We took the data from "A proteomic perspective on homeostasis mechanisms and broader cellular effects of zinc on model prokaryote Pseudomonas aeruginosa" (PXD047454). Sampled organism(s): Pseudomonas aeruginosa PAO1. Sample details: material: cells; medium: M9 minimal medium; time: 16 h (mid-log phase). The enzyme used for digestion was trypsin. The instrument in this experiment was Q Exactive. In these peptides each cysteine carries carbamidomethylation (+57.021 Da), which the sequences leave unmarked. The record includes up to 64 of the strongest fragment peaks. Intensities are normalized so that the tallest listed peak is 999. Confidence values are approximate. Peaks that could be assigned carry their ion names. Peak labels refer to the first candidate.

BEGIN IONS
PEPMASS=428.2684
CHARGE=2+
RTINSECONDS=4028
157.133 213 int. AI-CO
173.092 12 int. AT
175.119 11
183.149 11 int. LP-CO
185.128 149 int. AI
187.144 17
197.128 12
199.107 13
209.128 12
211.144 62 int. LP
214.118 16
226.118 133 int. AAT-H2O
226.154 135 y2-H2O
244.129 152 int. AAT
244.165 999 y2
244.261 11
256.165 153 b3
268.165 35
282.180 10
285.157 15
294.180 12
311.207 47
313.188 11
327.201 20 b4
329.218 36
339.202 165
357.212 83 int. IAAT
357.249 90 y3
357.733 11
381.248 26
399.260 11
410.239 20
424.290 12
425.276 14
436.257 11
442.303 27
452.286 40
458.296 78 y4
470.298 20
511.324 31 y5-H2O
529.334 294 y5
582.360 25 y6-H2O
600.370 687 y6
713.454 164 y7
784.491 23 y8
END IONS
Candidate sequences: {"AAIAATLPK": "near certain, 99%"}
Calculated mass: 854.5226 Da
Mass error: -0.4 ppm
Matched intensity: 85%
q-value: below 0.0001
Residues the ladder does not order: P8-K9